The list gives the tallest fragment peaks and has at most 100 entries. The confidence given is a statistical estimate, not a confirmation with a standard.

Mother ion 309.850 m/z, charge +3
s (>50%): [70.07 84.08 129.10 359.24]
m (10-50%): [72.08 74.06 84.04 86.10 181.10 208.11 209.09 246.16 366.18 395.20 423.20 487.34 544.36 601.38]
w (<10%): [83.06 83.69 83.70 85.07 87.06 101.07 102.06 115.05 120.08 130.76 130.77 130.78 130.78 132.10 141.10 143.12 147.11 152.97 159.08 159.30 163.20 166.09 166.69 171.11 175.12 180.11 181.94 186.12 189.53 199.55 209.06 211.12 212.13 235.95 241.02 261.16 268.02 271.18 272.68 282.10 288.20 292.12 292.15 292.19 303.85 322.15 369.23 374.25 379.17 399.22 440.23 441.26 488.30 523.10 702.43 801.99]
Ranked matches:
#1 QPTGGKARL (0.99)
Formula: C39H70N14O12 | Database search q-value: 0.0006 | Neutral mass: 926.528 Da | Order taken from the database: Q1-P2
Peak assignments:
- 359.24: y3
- 70.07: P immonium
- 84.08: K-NH3 immonium
- 74.06: T immonium
- 86.10: L/I immonium
- 601.38: y6
- 423.20: b5-H2O
- 84.04: Q-NH3 immonium
- 208.11: b2-H2O
- 209.09: b2-NH3
- 366.18: b4-H2O
- 544.36: y5
- 487.34: y4
- 288.20: y2
- 186.12: int(GK)
- 702.43: y7
- 101.07: a1
- 132.10: y1
- 303.85: precursor-H2O^3+
- 87.06: int(GG-CO)
- 272.68: y5^2+
- 159.08: int(TG)
- 115.05: int(GG)
- 271.18: y2-NH3

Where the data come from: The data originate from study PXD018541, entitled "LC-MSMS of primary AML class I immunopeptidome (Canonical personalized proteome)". Sampled organism(s): Homo sapiens. Sample conditions: material: leukemic blasts; clinical group: acute myeloid leukemia; extract: MHC class I peptides. Keep in mind that nobody digested this sample with a protease before measuring it. The mass spectrometer used for acquisition was Q Exactive HF.